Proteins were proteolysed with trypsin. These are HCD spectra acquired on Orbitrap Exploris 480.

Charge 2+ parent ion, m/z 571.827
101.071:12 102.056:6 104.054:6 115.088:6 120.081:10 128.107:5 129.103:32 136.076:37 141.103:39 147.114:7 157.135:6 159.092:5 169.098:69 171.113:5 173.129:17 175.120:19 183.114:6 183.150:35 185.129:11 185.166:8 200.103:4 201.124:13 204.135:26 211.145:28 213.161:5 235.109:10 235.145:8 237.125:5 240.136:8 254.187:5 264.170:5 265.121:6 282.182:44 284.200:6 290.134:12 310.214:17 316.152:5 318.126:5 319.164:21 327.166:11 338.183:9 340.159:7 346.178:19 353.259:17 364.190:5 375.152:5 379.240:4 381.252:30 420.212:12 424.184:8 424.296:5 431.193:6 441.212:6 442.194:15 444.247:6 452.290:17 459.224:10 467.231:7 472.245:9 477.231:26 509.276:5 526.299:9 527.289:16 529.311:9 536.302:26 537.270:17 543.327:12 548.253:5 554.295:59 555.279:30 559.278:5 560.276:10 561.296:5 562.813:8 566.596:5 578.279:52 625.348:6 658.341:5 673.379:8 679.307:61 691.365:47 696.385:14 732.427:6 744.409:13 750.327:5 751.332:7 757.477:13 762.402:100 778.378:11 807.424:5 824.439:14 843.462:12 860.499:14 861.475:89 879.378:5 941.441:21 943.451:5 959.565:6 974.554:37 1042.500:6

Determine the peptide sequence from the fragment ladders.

The 2+ precursor ion, m/z 571.827, has neutral mass 1141.639 Da.

y ladder from the C-terminus, baseline water + proton = 19.018:
y1 147.114: +128.096 = K
y2 204.135: +57.021 = G
y3 319.164: +115.029 = perhaps D
y4 420.212: +101.048 = T
y5 477.231: +57.019 = G
y6 578.279: +101.048 = T
y7 691.365: +113.086 = L/I
y8 762.402: +71.037 = A
y9 861.475: +99.073 = V
y10 974.554: +113.079 = L/I
MH+ - last y ion: 168.09 = a gap that fits A + P (order open)

b-ion series, N-terminus onward, starting at 1.007 (a proton):
b2 169.098: +168.091 = a gap that fits A + P (order open)
b3 282.182: +113.084 = L/I
b4 381.252: +99.070 = V
b5 452.290: +71.038 = A

The steps fix <168.091>LVALTGT<115.029>GK, where a mass stands for residues that they leave open. Each L may be isoleucine.

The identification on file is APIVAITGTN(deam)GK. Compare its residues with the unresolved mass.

AP accounts for the 168.091 gap (calc. 168.090).
N(deam) accounts for the 115.029 gap (calc. 115.027).
The peptide's calculated mass is 1141.634 Da.

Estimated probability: 99%
Fragment matches:
mz,ion
129.103,y1-H2O
141.103,a2
147.114,y1
157.135,internal-AI-CO
169.098,b2
171.113,internal-VA
183.150,internal-PI-CO
185.129,internal-AI
185.166,internal-IV-CO
204.135,y2
211.145,internal-PI
213.161,internal-IV
254.187,a3
264.170,b3-H2O
282.182,b3
284.200,internal-IVA
310.214,internal-PIV
319.164,y3
353.259,a4
375.152,internal-TGTN(deam)
381.252,b4
420.212,y4
424.296,a5
452.290,b5
459.224,y5-H2O
477.231,y5
536.302,y11^2+
560.276,y6-H2O
562.813,p-H2O^2+
578.279,y6
691.365,y7
762.402,y8
843.462,y9-H2O
861.475,y9
974.554,y10